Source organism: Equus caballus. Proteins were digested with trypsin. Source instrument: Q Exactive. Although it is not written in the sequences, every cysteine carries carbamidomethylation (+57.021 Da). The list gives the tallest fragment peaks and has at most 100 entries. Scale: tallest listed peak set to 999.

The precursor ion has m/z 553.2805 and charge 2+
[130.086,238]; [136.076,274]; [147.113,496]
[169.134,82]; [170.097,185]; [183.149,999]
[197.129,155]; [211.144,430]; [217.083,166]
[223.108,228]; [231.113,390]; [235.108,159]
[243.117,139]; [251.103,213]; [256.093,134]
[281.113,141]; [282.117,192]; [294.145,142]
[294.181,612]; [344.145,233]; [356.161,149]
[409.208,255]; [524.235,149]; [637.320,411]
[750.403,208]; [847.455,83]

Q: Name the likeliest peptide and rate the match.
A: (pyro)-QFPILDDFK, 99%

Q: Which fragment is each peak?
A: y1 (147.113), y2 (294.181), y3 (409.208), y4 (524.235), y5 (637.320), y6 (750.403), y7 (847.455), b3 (356.161), y1-NH3 (130.086), a2 (231.113), int(PI-CO) (183.149), int(PI) (211.144), int(LDD) (344.145)